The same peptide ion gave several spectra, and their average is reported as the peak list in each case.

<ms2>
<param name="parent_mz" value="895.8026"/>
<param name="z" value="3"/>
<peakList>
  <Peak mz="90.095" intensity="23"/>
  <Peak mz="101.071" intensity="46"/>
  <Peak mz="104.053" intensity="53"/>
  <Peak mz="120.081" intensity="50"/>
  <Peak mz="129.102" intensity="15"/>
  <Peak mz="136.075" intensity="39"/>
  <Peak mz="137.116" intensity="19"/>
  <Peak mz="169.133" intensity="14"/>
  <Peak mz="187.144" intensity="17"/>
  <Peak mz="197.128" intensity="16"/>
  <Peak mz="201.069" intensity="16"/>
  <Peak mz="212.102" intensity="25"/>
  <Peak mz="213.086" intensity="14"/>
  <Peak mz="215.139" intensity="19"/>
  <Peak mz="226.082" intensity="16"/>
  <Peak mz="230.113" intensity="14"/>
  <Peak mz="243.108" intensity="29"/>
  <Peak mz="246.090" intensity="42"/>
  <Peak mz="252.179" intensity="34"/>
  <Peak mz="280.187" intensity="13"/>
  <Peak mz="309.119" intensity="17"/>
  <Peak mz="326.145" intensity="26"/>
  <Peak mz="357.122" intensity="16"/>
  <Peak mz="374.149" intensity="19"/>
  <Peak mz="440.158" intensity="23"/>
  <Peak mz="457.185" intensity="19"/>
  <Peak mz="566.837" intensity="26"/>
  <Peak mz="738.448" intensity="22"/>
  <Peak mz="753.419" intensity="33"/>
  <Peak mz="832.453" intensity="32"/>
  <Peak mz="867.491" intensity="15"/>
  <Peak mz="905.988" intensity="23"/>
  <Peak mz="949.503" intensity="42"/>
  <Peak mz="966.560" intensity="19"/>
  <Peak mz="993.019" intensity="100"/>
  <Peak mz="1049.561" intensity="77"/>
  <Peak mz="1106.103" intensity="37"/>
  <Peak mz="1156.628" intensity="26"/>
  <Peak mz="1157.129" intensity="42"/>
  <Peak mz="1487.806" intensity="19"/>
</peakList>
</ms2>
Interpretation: MNQTLLSSFGTPFER(+10)VENALAALR(+10)
Estimated probability: 99%
Close rivals: none
Monoisotopic mass: 2684.3859 Da
Share of listed intensity explained: 75%
Bond coverage: 13 of 23
Protein match: 3,4-dihydroxy-2-butanone 4-phosphate synthase (ribB, P0A7J0)
Location: 1-24
Order taken from the database: M1-N2, G10-T11, P12-E14, N18-R24
Assigned peaks: Imm-Q = 101.071, Imm-M = 104.053, Imm-F = 120.081, int(TL-CO) = 187.144, int(TL-H2O) = 197.128, int(QT-H2O) = 212.102, int(TL) = 215.139, int(QT) = 230.113, int(NQ) = 243.108, b2 = 246.090, b3-NH3 = 357.122, b3 = 374.149, b4-H2O = 457.185, y10^2 = 566.837, y7 = 738.448, y13^2 = 753.419, y15^2 = 832.453, y8 = 867.491, y16^2 = 905.988, y17^2 = 949.503, y9 = 966.560, y18^2 = 993.019, y19^2 = 1049.561, y20^2 = 1106.103, y21^2 = 1156.628, y21^2 isotope = 1157.129

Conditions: organism=Escherichia coli. For these spectra the fragmentation method was HCD.